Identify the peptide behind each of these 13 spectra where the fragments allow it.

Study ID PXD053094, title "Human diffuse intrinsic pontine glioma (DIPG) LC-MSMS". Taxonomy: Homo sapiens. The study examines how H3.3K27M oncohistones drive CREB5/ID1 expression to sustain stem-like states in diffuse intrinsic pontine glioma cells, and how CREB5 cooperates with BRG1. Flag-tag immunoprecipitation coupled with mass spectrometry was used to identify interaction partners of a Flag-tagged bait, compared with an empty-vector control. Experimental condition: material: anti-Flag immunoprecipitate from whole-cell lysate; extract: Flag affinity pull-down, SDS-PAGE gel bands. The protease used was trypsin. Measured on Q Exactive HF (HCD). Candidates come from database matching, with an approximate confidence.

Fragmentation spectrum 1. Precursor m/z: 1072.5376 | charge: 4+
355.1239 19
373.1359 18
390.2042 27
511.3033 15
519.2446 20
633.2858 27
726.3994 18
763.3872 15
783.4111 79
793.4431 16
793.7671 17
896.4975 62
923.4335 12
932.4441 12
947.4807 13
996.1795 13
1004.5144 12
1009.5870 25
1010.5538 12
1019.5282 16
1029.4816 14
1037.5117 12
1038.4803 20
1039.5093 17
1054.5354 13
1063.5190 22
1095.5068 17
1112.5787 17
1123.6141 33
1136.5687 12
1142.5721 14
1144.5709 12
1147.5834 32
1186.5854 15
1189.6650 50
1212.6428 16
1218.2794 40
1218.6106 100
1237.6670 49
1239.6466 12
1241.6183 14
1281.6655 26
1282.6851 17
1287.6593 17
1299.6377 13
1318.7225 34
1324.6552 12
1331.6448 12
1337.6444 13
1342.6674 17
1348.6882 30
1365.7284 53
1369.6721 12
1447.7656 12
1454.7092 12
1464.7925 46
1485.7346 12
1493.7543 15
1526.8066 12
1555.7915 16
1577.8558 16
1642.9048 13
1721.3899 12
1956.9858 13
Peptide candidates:
1. FLEENPDPSASEIREELEQYTTEIVQNNLLGSQGAHVK selected as M+2: good
Calculated mass: 4284.0822 Da
Bonds covered: 14 of 37
Ion assignments:
- 511.30: y(5)
- 726.40: y(7)
- 783.41: y(8)
- 896.50: y(9)
- 1009.59: y(10)
- 1123.61: y(11)
- 1237.67: y(12)
- 1365.73: y(13)
- 1464.79: y(14)
- 1577.86: y(15)
- 1147.58: y(31)^3
- 1218.28: y(33)^3
- 390.20: b(3)
- 519.24: b(4)
- 633.29: b(5)
- 1348.69: y(13)-NH3
- 1447.77: y(14)-NH3
- 1212.64: y(22)-H2O^2
- 355.12: internal EEN-H2O
- 373.14: internal EEN
- 1218.61: y(33)^3 13C

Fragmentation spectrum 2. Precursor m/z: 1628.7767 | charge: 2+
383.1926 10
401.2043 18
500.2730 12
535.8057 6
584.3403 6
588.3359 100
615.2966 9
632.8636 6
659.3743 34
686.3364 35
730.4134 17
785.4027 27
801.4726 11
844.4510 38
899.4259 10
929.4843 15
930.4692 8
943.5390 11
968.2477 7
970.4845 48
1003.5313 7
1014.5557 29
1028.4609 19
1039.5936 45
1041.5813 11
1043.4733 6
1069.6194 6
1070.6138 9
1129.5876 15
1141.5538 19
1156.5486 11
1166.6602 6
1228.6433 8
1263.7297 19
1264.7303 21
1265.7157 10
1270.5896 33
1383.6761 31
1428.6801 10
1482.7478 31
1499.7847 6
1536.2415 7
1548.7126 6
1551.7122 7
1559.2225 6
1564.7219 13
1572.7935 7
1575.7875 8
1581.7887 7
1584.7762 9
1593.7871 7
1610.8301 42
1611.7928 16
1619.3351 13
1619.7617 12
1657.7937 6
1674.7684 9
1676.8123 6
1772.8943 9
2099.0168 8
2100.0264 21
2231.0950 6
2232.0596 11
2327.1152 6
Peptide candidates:
1. SPGKAEAESDALPDDTVIESEALPSDIAAEAR selected as M+2: tentative
Ion assignments:
- 929.48: y(9)
- 2099.02: y(20)
- 1043.47: b(11)
- 1156.55: b(12)
- 2100.03: y(20) 13C

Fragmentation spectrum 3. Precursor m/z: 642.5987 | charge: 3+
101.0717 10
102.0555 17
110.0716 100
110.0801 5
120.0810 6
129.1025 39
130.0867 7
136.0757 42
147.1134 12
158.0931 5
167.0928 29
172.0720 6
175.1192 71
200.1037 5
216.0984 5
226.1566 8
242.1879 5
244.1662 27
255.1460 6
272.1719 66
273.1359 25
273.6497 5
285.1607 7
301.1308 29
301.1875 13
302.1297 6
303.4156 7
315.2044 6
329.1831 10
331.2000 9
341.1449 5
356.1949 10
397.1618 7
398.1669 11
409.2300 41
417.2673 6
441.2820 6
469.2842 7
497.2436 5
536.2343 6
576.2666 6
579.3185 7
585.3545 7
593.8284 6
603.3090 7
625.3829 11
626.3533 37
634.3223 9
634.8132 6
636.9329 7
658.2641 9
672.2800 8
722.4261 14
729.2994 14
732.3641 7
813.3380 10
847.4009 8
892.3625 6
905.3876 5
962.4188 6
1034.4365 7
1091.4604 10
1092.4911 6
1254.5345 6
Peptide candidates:
1. HYNGE(+57.02)AYEDDEHHPR: tentative
2. HYNGEAYEDDEH(+57.02)HPR: speculative
3. HYNGEAYEDDE(+57.02)HHPR: speculative
Ion assignments for the leading candidate:
- 175.12: y(1)
- 272.17: y(2)
- 409.23: y(3)
- 273.65: y(4)^2
- 905.39: y(7)
- 1034.44: y(8)
- 813.34: y(13)^2
- 301.13: b(2)
- 658.26: b(5)
- 729.30: b(6)
- 892.36: b(7)
- 158.09: y(1)-NH3
- 255.15: y(2)-NH3
- 397.16: b(3)-H2O
- 273.14: a(2)
- 636.93: p-NH3^3
- 172.07: internal NG
- 102.06: immonium E
- 110.07: immonium H
- 136.08: immonium Y

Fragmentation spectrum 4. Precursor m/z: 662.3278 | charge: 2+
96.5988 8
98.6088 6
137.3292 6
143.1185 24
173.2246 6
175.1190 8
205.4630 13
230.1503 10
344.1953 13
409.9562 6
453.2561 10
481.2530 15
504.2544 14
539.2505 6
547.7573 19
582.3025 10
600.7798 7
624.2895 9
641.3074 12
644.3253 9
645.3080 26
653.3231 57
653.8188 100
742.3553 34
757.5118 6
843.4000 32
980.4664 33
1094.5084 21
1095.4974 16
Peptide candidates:
1. SK(+14.02)NHTTHNQSR: good
Calculated mass: 1322.6440 Da
Bonds covered: 7 of 10
Ion assignments:
- 175.12: y(1)
- 504.25: y(4)
- 641.31: y(5)
- 742.36: y(6)
- 843.40: y(7)
- 980.47: y(8)
- 1094.51: y(9)
- 547.76: y(9)^2
- 230.15: b(2)
- 344.20: b(3)
- 481.25: b(4)
- 582.30: b(5)
- 624.29: y(5)-NH3
- 539.25: y(9)-NH3^2
- 453.26: a(4)
- 653.32: p-H2O^2
- 653.82: p-NH3^2

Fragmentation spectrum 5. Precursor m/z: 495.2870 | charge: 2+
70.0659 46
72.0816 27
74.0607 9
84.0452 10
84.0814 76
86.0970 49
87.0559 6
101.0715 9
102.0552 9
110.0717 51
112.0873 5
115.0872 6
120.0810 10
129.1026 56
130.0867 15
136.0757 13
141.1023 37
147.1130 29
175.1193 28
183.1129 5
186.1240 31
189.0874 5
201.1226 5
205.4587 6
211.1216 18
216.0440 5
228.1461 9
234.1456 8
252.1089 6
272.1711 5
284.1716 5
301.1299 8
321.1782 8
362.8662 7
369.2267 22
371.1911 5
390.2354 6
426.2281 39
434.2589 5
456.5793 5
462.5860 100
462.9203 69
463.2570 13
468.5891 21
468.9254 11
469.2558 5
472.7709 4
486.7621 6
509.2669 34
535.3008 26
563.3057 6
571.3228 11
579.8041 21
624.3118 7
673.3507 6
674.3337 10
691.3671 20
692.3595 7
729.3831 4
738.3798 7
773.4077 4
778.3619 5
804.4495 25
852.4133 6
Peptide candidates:
1. (+57.02)-KLQELSSK: tentative
2. K(+57.02)LQELSSK: speculative
Ion assignments for the leading candidate:
- 147.11: y(1)
- 234.15: y(2)
- 321.18: y(3)
- 434.26: y(4)
- 563.31: y(5)
- 691.37: y(6)
- 804.45: y(7)
- 186.12: b(1)
- 129.10: y(1)-H2O
- 130.09: y(1)-NH3
- 673.35: y(6)-H2O
- 674.33: y(6)-NH3
- 84.05: immonium E-H2O
- 84.08: immonium K-NH3
- 86.10: immonium L/I
- 101.07: immonium Q
- 102.06: immonium E

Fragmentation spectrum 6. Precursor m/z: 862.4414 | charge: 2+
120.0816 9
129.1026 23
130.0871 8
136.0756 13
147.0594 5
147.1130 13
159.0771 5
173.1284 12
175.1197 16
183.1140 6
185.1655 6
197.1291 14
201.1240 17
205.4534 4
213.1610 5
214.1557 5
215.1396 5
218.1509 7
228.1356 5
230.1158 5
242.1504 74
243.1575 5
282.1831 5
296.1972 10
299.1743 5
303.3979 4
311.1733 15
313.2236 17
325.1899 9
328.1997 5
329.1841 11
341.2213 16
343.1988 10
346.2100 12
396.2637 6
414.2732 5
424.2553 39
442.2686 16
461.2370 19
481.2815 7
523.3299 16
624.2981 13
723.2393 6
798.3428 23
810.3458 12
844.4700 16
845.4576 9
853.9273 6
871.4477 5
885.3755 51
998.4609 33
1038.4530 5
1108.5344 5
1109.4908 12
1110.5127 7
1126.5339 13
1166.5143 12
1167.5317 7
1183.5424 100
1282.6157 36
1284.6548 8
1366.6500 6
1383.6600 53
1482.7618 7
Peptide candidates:
1. GALVTVGQLSC(+71.04)YDQAK: good
Calculated mass: 1722.8611 Da
Bonds covered: 13 of 15
Ion assignments:
- 147.11: y(1)
- 218.15: y(2)
- 346.21: y(3)
- 461.24: y(4)
- 624.30: y(5)
- 798.34: y(6)
- 885.38: y(7)
- 998.46: y(8)
- 1126.53: y(9)
- 1183.54: y(10)
- 1282.62: y(11)
- 1383.66: y(12)
- 242.15: b(3)
- 341.22: b(4)
- 442.27: b(5)
- 129.10: y(1)-H2O
- 130.09: y(1)-NH3
- 201.12: y(2)-NH3
- 328.20: y(3)-H2O
- 329.18: y(3)-NH3
- 1109.49: y(9)-NH3
- 1166.51: y(10)-NH3
- 1366.65: y(12)-NH3
- 424.26: b(5)-H2O
- 523.33: b(6)-H2O
- 214.16: a(3)
- 313.22: a(4)
- 414.27: a(5)
- 853.93: p-NH3^2
- 185.17: internal LV-CO
- 213.16: internal LV
- 299.17: internal GQL
- 136.08: immonium Y

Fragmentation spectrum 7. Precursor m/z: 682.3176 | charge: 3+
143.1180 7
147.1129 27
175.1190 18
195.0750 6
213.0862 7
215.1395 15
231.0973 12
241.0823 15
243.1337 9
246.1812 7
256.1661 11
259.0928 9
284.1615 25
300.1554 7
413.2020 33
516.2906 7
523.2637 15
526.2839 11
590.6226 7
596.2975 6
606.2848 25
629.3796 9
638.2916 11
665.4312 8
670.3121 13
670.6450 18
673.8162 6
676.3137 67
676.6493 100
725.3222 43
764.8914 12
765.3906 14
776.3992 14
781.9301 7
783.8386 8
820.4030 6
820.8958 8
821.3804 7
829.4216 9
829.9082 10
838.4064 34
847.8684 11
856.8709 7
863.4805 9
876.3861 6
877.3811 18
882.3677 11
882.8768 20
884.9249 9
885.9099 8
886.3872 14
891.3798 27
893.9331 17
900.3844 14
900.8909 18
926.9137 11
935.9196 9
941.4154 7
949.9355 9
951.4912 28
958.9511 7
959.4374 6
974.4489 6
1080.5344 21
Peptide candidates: unidentified

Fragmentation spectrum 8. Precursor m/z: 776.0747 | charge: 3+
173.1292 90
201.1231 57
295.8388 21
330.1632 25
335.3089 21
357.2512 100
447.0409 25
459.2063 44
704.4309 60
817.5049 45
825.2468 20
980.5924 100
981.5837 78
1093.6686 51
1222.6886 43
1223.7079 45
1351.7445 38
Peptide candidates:
1. SLEEKNESLTEHPRSTELPK selected as M+2: speculative
Ion assignments:
- 357.25: y(3)
- 201.12: b(2)
- 330.16: b(3)
- 459.21: b(4)
- 173.13: a(2)

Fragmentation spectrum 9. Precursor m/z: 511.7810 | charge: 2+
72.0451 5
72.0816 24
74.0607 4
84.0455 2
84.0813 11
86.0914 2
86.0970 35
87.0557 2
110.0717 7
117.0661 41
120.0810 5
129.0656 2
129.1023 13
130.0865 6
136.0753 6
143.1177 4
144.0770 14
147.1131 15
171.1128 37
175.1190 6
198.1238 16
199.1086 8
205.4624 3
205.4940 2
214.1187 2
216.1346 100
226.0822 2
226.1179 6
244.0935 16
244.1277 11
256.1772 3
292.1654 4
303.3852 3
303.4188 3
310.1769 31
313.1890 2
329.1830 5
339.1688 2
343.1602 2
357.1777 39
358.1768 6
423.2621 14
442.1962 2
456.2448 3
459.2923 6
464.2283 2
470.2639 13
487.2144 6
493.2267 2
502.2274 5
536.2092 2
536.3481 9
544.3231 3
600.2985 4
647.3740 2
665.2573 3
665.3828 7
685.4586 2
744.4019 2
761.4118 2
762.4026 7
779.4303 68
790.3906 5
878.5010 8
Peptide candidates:
1. (+57.02)-SVNELIYK: good
Calculated mass: 1021.5444 Da
Bonds covered: 7 of 7
Ion assignments:
- 147.11: y(1)
- 310.18: y(2)
- 423.26: y(3)
- 536.35: y(4)
- 665.38: y(5)
- 779.43: y(6)
- 878.50: y(7)
- 244.13: b(2)
- 358.18: b(3)
- 487.21: b(4)
- 600.30: b(5)
- 129.10: y(1)-H2O
- 130.09: y(1)-NH3
- 292.17: y(2)-H2O
- 647.37: y(5)-H2O
- 761.41: y(6)-H2O
- 762.40: y(6)-NH3
- 226.12: b(2)-H2O
- 117.07: a(1)
- 216.13: a(2)
- 214.12: internal VN
- 226.08: internal NE-H2O
- 244.09: internal NE
- 339.17: internal NEL-H2O
- 343.16: internal VNE
- 357.18: internal NEL
- 456.24: internal VNEL
- 470.26: internal NELI
- 72.08: immonium V
- 84.05: immonium E-H2O
- 84.08: immonium K-NH3
- 86.10: immonium L/I
- 87.06: immonium N
- 136.08: immonium Y

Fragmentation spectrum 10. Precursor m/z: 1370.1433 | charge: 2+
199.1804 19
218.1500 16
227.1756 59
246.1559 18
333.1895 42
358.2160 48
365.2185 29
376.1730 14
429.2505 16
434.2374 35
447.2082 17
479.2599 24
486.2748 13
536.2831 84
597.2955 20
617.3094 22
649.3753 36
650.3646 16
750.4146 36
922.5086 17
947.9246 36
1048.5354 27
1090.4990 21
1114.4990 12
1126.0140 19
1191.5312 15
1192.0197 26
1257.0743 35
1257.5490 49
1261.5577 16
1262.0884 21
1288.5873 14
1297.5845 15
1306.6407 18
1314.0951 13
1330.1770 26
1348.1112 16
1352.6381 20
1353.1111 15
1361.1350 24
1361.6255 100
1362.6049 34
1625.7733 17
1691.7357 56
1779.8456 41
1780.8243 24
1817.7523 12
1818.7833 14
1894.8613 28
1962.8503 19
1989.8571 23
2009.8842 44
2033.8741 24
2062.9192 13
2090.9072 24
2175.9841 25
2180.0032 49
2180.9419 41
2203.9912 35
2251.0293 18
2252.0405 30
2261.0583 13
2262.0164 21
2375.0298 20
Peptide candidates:
1. LLMM(+15.99)AGIDDCYTSARGCTATLGNFAK: good
Calculated mass: 2738.2536 Da
Bonds covered: 9 of 25
Ion assignments:
- 218.15: y(2)
- 365.22: y(3)
- 479.26: y(4)
- 536.28: y(5)
- 649.38: y(6)
- 750.41: y(7)
- 922.51: y(9)
- 1191.53: y(23)^2
- 227.18: b(2)
- 358.22: b(3)
- 1817.75: b(17)
- 1989.86: b(19)
- 2090.91: b(20)
- 2203.99: b(21)
- 2375.03: b(23)
- 1261.56: b(24)^2
- 199.18: a(2)
- 2062.92: a(20)
- 2175.98: a(21)
- 1361.14: p-H2O^2
- 1361.63: p-NH3^2

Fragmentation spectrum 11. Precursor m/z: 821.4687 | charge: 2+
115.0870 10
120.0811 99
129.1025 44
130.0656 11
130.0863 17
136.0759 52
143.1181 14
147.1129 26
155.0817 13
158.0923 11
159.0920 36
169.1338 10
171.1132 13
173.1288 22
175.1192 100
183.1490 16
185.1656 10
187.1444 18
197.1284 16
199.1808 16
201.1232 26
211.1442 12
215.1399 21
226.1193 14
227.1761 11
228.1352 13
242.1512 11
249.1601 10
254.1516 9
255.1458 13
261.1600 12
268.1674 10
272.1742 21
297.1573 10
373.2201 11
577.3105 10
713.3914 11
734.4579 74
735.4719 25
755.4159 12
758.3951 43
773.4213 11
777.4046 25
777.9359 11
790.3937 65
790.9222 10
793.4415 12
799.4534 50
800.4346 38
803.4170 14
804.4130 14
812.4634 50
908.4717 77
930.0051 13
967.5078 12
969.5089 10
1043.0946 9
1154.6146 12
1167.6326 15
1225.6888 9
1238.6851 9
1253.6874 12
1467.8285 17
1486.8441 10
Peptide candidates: unassigned

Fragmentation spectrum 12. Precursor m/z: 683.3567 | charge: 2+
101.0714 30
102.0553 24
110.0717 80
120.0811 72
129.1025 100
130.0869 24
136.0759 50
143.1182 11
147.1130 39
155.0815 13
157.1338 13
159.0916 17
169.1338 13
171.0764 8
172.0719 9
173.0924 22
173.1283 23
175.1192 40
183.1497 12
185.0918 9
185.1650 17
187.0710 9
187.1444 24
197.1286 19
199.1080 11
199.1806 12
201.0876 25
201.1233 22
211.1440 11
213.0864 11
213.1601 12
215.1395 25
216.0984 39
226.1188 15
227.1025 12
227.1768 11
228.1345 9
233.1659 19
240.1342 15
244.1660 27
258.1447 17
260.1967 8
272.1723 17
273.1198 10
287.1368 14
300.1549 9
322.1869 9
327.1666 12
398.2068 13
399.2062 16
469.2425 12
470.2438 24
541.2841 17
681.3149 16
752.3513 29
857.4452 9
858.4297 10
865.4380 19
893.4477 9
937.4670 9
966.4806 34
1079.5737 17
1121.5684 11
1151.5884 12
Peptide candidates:
1. NTALTLAC(+71.04)FQGR: fair
Ion assignments:
- 175.12: y(1)
- 681.31: y(5)
- 752.35: y(6)
- 865.44: y(7)
- 966.48: y(8)
- 1079.57: y(9)
- 216.10: b(2)
- 287.14: b(3)
- 101.07: immonium Q
- 120.08: immonium F

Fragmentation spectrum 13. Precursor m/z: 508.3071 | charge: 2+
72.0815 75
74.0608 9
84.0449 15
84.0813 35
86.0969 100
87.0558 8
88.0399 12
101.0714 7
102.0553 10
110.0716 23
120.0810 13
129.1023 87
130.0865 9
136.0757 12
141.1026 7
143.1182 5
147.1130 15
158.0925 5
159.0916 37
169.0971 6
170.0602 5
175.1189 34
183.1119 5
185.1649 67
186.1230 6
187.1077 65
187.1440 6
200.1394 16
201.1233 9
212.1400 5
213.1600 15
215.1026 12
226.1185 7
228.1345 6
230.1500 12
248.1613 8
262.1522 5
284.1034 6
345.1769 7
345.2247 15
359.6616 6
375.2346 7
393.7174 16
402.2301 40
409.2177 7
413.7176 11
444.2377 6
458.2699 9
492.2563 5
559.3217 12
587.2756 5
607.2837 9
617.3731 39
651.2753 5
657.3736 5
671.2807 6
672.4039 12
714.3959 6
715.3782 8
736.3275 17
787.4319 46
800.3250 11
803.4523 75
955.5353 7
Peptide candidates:
1. VIWGK(+57.02)VTR: speculative
Ion assignments:
- 175.12: y(1)
- 375.23: y(3)
- 617.37: y(5)
- 803.45: y(6)
- 402.23: y(6)^2
- 213.16: b(2)
- 158.09: y(1)-NH3
- 393.72: y(6)-NH3^2
- 185.16: a(2)
- 183.11: internal VT-H2O
- 201.12: internal VT
- 72.08: immonium V
- 74.06: immonium T
- 86.10: immonium L/I
- 159.09: immonium W